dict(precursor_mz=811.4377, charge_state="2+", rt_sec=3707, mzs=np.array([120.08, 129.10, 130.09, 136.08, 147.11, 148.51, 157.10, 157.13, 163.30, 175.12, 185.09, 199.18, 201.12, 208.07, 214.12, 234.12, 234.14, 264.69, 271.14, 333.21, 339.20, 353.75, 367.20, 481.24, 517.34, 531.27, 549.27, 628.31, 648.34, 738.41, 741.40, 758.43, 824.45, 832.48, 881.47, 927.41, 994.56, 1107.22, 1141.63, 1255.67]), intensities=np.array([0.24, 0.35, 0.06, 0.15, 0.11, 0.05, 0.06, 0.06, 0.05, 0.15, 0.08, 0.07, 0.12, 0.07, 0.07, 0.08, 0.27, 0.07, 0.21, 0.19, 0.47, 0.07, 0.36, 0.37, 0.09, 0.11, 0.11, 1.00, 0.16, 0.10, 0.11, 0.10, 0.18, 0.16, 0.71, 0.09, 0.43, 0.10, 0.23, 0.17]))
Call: [Gln->pyro-Glu]-QVGVNFLGGYSALVSK
Match confidence: firm, 99%
Mods: cyclisation to pyroglutamate on the N-terminus
Calculated monoisotopic mass: 1620.8512 Da
Error: +6.0 ppm
Bonds covered: 9 of 15
Source protein: UPF0210 protein ANACAC_01812 (ANACAC_01812, B0ME19)
Protein positions: 108-123
Measured neutral mass: 1620.861 Da
What each peak is:
* 120.08 = imm. F
* 129.10 = y1-H2O
* 130.09 = y1-NH3
* 136.08 = imm. Y
* 147.11 = y1
* 157.10 = internal VG
* 214.12 = internal VN
* 234.14 = y2
* 271.14 = internal GVN
* 333.21 = y3
* 339.20 = a4
* 367.20 = b4
* 481.24 = b5
* 517.34 = y5
* 628.31 = b6
* 741.40 = b7
* 824.45 = y8
* 881.47 = y9
* 994.56 = y10
* 1141.63 = y11
* 1255.67 = y12

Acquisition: The study's record names Anaerostipes caccae and Pseudoramibacter alactolyticus. Recorded for this sample: material: cells; time: mid-exponential phase. Peptides were generated by digestion with trypsin. How were the spectra acquired? On Q Exactive, using HCD.